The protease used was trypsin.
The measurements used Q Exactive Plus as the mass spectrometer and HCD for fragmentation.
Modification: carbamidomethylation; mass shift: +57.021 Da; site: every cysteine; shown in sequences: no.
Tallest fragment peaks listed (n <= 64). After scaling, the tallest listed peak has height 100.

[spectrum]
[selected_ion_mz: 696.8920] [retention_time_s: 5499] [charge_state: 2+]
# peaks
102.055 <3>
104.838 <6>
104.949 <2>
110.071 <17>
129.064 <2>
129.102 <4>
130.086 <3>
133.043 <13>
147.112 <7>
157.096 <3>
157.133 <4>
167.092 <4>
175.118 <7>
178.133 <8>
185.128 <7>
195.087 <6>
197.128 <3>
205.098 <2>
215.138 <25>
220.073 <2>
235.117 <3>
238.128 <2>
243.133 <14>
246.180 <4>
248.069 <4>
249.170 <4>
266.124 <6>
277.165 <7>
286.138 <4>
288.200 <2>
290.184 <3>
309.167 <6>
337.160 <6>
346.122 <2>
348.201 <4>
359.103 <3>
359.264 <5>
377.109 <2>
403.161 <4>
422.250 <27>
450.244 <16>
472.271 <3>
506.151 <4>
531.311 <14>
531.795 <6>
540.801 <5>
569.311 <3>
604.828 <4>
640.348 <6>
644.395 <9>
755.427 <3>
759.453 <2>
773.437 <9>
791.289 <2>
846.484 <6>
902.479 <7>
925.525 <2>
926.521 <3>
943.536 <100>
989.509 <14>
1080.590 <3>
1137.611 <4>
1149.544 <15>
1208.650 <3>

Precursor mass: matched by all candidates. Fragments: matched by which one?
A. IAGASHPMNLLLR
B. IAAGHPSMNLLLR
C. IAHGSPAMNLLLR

B; IAAGHPSMNLLLR.

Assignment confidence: secure
Annotation: {"imm H": 110.071, "int. AG": 129.064, "a2": 157.133, "int. GH-CO": 167.092, "y1": 175.118, "b2": 185.128, "int. GH": 195.087, "int. HP": 235.117, "int. AGH": 266.124, "y2": 288.200, "int. AAGH": 337.160, "a5": 422.250, "b5": 450.244, "y8(2+)": 472.271, "y9-H2O(2+)": 531.795, "y9(2+)": 540.801, "y10(2+)": 569.311, "y11(2+)": 604.828, "y12(2+)": 640.348, "y6": 759.453, "y7": 846.484, "y8-H2O": 925.525, "y8": 943.536, "y9": 1080.590, "y10": 1137.611, "y11": 1208.650}